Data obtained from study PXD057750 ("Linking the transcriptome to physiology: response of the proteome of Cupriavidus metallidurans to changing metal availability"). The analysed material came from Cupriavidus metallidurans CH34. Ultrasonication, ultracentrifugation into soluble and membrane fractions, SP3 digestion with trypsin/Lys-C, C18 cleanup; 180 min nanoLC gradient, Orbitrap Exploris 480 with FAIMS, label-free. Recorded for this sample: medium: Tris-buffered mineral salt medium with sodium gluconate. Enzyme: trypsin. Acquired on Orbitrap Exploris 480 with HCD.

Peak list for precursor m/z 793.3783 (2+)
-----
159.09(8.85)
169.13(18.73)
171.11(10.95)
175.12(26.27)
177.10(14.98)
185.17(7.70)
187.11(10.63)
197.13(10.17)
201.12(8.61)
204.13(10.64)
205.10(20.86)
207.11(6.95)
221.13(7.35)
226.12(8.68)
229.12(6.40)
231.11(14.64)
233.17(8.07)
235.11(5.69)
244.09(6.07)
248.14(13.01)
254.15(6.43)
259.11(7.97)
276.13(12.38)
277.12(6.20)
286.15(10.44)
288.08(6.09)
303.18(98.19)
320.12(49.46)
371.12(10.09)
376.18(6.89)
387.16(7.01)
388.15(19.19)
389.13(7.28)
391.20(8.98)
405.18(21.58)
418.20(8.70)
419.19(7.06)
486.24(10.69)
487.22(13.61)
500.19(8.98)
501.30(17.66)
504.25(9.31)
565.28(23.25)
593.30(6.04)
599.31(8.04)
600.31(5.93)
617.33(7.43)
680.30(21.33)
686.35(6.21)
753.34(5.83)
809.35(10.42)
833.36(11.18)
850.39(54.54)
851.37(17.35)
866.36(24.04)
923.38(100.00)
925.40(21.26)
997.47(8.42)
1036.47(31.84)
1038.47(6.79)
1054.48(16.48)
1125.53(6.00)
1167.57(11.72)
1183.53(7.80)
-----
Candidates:
* GFDVLGFPC[+57.0215]NQFGK, probability 99%
PTMs: carbamidomethylation on C9
Molecular formula: C73H104N18O20S
Error: +1.6 ppm
Intensity explained: 25%
Backbone bonds with an ion: 9 of 13
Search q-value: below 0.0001
Protein's organism: Cupriavidus metallidurans
Neutral mass: 1584.742 Da
Stretches of unproven order: G1-F2, N10-F12, G13-K14
Matched peaks:
850.39,y7+
320.12,b3+
205.10,b2+
1054.48,y9+
177.10,a2+
1167.57,y10+
833.36,y7-NH3+
204.13,y2+
187.11,y2-NH3+
391.20,a4+
500.19,internal PC[+57.0215]NQ
997.47,y8+
419.19,b4+
593.30,y5+
753.34,y6+